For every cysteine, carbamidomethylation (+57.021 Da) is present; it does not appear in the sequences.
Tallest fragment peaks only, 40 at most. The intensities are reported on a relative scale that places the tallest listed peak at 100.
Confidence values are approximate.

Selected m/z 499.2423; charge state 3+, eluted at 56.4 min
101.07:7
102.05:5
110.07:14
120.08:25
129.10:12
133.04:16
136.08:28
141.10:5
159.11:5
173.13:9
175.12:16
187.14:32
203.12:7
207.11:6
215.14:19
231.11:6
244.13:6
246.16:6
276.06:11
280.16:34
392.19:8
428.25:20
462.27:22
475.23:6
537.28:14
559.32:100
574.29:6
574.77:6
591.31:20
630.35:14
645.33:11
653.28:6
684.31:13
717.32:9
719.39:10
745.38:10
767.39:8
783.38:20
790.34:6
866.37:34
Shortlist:
#1 KDALYCDAPSSLR, 0.99
Mods: only the fixed ones; Calculated mass: 1494.7137 Da; Intensity explained: 57%; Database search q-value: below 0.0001; Neutral mass: 1494.705 Da
Peaks accounted for: 133.04 is Imm-C(cam); 136.08 is Imm-Y; 175.12 is y(1); 244.13 is b(2); 276.06 is internal-CD; 280.16 is y(5)²⁺; 428.25 is b(4); 462.27 is y(4); 559.32 is y(5); 574.29 is b(5)-NH3; 591.31 is b(5); 630.35 is y(6); 684.31 is y(12)²⁺; 745.38 is y(7); 866.37 is b(7)

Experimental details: The protease used was trypsin. Acquisition details: instrument Orbitrap Exploris 480, fragmentation HCD.